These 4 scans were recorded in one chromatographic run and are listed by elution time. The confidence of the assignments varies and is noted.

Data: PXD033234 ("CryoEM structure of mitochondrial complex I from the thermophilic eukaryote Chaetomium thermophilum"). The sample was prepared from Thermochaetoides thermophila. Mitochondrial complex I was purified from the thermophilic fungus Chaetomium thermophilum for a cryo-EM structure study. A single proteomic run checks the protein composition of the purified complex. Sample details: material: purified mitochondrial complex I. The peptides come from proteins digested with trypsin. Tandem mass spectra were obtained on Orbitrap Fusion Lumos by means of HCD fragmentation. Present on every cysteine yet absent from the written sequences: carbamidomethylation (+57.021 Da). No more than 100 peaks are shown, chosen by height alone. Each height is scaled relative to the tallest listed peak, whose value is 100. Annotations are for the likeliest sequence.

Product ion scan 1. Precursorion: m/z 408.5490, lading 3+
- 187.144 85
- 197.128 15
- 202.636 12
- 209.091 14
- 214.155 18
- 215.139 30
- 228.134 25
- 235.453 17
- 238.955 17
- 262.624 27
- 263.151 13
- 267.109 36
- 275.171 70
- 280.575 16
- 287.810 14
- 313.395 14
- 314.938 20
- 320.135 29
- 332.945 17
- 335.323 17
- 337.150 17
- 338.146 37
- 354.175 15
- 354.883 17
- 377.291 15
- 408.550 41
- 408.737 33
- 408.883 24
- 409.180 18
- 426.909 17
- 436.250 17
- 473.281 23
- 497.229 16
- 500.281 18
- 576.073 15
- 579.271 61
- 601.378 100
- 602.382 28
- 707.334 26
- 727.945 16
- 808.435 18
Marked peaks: none made
What it could be: unidentified

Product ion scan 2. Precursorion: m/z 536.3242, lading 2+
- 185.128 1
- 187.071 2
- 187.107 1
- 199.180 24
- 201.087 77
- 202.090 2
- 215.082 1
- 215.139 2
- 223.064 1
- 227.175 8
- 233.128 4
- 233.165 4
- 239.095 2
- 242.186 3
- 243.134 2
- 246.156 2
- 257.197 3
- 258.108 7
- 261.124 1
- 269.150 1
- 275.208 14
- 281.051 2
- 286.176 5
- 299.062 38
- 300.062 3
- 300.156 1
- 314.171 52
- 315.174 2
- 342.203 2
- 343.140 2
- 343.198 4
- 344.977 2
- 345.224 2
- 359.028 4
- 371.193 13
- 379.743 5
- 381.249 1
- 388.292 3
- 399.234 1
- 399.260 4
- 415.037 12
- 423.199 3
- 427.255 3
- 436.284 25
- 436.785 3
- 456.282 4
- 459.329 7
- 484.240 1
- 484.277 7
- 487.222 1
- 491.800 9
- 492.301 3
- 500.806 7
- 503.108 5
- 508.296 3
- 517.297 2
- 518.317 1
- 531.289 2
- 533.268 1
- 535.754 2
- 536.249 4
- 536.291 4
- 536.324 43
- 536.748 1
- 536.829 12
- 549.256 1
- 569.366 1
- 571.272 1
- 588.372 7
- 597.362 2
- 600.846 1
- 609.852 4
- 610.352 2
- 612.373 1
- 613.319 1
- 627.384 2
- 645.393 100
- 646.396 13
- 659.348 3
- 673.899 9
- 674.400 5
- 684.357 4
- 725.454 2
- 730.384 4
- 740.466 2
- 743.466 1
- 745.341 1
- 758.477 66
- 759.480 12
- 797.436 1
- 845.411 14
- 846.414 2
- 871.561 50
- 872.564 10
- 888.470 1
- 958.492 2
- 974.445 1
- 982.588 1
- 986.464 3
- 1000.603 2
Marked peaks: none made
What it could be: not identified

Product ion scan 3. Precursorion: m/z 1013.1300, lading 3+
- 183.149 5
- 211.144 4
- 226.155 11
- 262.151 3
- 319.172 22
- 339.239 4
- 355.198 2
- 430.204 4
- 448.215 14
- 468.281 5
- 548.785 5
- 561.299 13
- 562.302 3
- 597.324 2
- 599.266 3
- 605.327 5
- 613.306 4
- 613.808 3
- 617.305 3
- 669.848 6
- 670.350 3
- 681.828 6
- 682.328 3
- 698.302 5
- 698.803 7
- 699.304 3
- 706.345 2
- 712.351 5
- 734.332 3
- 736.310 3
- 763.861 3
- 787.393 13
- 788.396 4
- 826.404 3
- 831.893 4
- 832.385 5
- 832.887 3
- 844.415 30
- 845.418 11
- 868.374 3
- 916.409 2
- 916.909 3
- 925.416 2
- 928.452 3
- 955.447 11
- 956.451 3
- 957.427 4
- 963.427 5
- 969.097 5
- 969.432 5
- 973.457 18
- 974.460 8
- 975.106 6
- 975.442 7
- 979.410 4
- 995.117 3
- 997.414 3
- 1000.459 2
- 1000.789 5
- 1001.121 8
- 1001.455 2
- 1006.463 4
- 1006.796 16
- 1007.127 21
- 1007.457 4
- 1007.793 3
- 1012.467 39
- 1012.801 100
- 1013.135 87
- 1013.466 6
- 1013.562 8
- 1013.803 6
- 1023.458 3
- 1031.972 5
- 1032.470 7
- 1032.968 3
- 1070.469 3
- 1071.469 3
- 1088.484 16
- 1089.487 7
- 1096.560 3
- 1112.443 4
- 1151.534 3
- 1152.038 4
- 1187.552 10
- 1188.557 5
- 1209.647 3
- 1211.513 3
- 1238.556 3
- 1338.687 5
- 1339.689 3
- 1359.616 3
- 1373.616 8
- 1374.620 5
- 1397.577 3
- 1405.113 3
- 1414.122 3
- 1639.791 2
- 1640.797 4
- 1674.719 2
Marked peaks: none made
What it could be: no confident match

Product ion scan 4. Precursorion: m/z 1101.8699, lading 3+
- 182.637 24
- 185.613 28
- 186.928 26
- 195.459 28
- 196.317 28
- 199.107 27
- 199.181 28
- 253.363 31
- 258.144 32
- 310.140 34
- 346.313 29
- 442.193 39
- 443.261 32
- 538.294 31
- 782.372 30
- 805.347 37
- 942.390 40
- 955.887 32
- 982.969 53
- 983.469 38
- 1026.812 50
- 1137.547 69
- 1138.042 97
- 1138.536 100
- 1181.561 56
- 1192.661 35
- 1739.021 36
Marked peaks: none made
What it could be: no peptide assigned